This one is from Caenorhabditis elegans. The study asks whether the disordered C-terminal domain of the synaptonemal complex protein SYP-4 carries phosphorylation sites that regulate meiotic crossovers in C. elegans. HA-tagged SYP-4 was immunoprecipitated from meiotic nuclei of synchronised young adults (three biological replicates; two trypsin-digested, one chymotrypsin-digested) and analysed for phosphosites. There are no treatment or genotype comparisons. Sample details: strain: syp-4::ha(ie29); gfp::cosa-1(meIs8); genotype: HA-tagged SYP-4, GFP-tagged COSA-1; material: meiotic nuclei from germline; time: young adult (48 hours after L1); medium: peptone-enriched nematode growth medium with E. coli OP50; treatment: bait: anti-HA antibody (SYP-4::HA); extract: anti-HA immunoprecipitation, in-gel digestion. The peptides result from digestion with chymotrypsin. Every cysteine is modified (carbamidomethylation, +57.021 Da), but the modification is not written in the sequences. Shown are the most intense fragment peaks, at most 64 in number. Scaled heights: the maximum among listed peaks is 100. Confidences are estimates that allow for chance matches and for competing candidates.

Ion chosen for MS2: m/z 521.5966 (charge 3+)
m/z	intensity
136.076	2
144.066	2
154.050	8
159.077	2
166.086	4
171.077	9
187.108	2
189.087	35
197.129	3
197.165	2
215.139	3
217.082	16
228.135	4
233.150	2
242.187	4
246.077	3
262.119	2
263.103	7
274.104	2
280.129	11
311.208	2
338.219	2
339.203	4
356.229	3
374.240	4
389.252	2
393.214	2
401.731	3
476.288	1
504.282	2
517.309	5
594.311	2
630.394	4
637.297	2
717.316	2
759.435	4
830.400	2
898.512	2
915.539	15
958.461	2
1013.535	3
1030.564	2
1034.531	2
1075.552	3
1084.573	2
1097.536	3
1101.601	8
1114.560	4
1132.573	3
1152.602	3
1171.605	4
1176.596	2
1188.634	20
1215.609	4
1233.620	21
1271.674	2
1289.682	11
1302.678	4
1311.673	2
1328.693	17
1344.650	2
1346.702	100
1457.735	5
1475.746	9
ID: SEGTSADREIQRTL
Conf.: 0.99
Mods: none | Molecular formula: C62H107N21O26 | Matched intensity: 65% | Bond coverage: 12 of 13 | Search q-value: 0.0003 | Protein match: Probable 26S proteasome regulatory subunit 10B (rpt-4, O17071) | Position in protein: 261-274 | Species: Caenorhabditis elegans
What each peak is:
GT internal	159.077
a2	189.087
y2-H2O	215.139
b2	217.082
y2	233.150
b3	274.104
y3	389.252
y4	517.309
y5	630.394
y6	759.435
y7-NH3	898.512
y7	915.539
y8-NH3	1013.535
y8	1030.564
y9-NH3	1084.573
y9	1101.601
y10-NH3	1171.605
y10	1188.634
y11-H2O	1271.674
y11	1289.682
y12-H2O	1328.693
y12	1346.702
y13-H2O	1457.735
y13	1475.746